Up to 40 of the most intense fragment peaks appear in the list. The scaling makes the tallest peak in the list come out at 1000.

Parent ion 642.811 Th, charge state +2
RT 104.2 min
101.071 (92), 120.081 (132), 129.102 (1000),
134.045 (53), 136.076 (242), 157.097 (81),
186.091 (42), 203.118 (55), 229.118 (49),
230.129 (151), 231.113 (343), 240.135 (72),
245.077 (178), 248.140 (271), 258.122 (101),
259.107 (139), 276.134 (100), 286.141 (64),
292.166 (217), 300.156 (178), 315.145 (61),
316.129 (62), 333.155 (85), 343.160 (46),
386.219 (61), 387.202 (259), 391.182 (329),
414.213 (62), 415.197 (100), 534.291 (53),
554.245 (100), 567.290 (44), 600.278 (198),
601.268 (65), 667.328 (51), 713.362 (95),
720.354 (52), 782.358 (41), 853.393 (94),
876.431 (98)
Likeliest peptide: QFGVADLYKED (confidence 0.99)
Modifications: none | Calculated monoisotopic mass: 1283.6034 Da | Matched intensity: 80% | Bond coverage: 8 of 10 | Species: Caenorhabditis elegans | Precursor neutral mass: 1283.607 Da
Annotation: y1 134.045 | y3 391.182 | y4 554.245 | y5 667.328 | y6 782.358 | y7 853.393 | b2 276.134 | b3 333.155 | y2-H2O 245.077 | b2-H2O 258.122 | b2-NH3 259.107 | b3-H2O 315.145 | b3-NH3 316.129 | b4-H2O 414.213 | b4-NH3 415.197 | b6-H2O 600.278 | b7-H2O 713.362 | b8-H2O 876.431 | b10-H2O²⁺ 567.290 | a1 101.071 | a2 248.140 | GV-CO internal 129.102 | GV internal 157.097 | DL internal 229.118 | VAD internal 286.141 | YK internal 292.166 | ADL internal 300.156 | GVAD internal 343.160 | LYKE internal 534.291 | immonium F 120.081 | immonium Y 136.076

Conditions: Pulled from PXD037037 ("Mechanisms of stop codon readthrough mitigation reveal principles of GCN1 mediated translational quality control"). Species listed for the study: Caenorhabditis elegans and Homo sapiens. Protein digestion was performed with trypsin. Data were collected with HCD fragmentation on Q Exactive HF.